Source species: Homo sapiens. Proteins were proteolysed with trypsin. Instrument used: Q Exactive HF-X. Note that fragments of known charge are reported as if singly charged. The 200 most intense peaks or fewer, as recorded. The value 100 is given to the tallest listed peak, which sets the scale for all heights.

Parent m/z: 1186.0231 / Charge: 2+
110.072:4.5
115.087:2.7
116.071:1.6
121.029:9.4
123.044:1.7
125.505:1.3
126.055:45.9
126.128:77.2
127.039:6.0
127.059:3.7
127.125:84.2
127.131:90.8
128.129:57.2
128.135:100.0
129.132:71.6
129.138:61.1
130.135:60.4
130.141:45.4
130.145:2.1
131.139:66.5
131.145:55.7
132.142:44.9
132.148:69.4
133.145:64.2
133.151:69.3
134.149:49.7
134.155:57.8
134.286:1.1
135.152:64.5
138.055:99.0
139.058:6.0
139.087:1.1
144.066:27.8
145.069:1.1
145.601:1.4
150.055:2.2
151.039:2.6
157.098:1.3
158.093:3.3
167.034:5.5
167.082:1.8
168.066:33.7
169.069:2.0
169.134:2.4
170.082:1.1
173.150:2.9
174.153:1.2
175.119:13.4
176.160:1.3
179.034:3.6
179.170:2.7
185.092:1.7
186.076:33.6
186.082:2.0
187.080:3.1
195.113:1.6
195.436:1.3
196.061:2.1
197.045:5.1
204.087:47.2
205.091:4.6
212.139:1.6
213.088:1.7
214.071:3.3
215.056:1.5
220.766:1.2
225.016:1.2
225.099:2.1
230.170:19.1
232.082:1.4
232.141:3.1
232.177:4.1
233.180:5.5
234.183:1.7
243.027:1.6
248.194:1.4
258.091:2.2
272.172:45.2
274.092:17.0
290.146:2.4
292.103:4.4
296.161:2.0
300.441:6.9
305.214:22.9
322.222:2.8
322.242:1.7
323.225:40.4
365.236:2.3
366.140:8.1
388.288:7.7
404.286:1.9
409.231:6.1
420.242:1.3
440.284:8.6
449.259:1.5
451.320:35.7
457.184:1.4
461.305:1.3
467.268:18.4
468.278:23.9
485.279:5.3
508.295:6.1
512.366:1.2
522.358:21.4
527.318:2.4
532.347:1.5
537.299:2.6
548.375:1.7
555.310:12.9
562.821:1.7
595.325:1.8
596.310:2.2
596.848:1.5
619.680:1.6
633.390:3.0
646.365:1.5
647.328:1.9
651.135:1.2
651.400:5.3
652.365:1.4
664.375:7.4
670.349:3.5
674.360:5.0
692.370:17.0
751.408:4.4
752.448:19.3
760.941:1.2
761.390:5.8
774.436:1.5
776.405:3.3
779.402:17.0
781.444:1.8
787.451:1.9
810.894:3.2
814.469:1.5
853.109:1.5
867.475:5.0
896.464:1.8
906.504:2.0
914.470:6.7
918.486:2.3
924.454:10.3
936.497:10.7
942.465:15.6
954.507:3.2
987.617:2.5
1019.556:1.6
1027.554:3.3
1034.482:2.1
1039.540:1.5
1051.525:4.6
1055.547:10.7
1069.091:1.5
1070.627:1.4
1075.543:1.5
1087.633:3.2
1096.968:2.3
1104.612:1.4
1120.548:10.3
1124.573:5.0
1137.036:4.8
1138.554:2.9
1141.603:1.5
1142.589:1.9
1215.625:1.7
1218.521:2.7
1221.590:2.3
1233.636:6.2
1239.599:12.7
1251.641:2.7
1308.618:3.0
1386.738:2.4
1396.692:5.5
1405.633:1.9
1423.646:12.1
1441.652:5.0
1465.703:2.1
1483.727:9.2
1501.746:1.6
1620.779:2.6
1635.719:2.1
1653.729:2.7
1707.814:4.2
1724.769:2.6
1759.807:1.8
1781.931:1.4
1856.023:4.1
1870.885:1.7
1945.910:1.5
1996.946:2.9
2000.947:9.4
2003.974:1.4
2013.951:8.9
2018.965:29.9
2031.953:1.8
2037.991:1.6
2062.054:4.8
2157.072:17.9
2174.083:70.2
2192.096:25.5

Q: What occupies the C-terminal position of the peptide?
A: Lysine, symbol K.

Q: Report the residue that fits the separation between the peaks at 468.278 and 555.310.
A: With a residue mass of 87.032, serine (S) matches the gap of 87.032.

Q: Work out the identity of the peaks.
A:
m/z 451.320: y1 +K[TMTpro]
m/z 522.358: y2 +A
m/z 651.400: y3 +E
m/z 752.448: y4 +T
m/z 867.475: y5 +D
m/z 1034.482: y6 +S[Phospho]
m/z 468.278: b1 +[TMTpro]-Y
m/z 555.310: b2 +S
m/z 692.370: b3 +H
m/z 779.402: b4 +S
m/z 942.465: b5 +Y
m/z 1055.547: b6 +L
m/z 633.390: y3-H2O
m/z 936.497: y6-H3PO4
m/z 1051.525: y7-H3PO4
m/z 1218.521: y8-H3PO4
m/z 537.299: b2-H2O
m/z 674.360: b3-H2O
m/z 761.390: b4-H2O
m/z 924.454: b5-H2O
m/z 1124.573: b7-H3PO4
m/z 1239.599: b8-H3PO4
m/z 440.284: a1
m/z 527.318: a2
m/z 664.375: a3
m/z 751.408: a4
m/z 914.470: a5
m/z 1027.554: a6
m/z 1137.036: prec-H3PO4 2+
m/z 110.072: imm(H)
m/z 305.214: cleaved tag
m/z 126.128: reporter ion
m/z 127.125: reporter ion
m/z 127.131: reporter ion
m/z 128.129: reporter ion
m/z 128.135: reporter ion
m/z 129.132: reporter ion
m/z 129.138: reporter ion
m/z 130.135: reporter ion
m/z 130.141: reporter ion
m/z 130.145: reporter ion
m/z 131.139: reporter ion
m/z 131.145: reporter ion
m/z 132.142: reporter ion
m/z 132.148: reporter ion
m/z 133.145: reporter ion
m/z 133.151: reporter ion
m/z 134.149: reporter ion
m/z 134.155: reporter ion
m/z 135.152: reporter ion

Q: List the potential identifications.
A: [TMTpro]-YSHSYLS[Phospho]DS[Phospho]DTEAK[TMTpro] 99%

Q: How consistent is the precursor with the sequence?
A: The calculated m/z is 1186.0230, so the error is +0.1 ppm.

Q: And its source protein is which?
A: Unconventional myosin-XVIIIa (MYO18A, Q92614), residues 2035 to 2048.